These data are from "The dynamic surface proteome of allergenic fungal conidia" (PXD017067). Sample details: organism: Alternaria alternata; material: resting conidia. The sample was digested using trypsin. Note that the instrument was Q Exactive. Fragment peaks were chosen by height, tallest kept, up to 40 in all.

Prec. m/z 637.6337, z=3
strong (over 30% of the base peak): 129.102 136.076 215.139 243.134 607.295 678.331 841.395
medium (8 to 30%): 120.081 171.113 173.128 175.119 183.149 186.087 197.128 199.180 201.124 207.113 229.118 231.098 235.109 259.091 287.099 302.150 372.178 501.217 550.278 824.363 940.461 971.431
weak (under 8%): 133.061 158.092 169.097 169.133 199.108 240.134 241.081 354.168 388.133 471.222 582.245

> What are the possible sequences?
IEEELGDNAVYAGNNFR
Reliability: 0.99

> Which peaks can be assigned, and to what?
- 841.395: y7+
- 136.076: imm. Y
- 678.331: y6+
- 607.295: y5+
- 243.134: b2+
- 215.139: a2+
- 120.081: imm. F
- 175.119: y1+
- 207.113: internal-YA-CO
- 940.461: y8+
- 971.431: b9+
- 501.217: b4+
- 259.091: internal-EE
- 171.113: internal-LG
- 372.178: b3+
- 824.363: y7-NH3+
- 550.278: y4+
- 231.098: internal-EE-CO
- 235.109: internal-YA
- 186.087: internal-NA
- 287.099: internal-GDN
- 241.081: internal-EE-H2O
- 388.133: internal-EEE
- 158.092: y1-NH3+
- 354.168: b3-H2O+

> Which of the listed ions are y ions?
y1, y4, y5, y6, y7 and y8.

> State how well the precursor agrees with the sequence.
The calculated value is m/z 637.6341, and the resulting error is -0.7 ppm.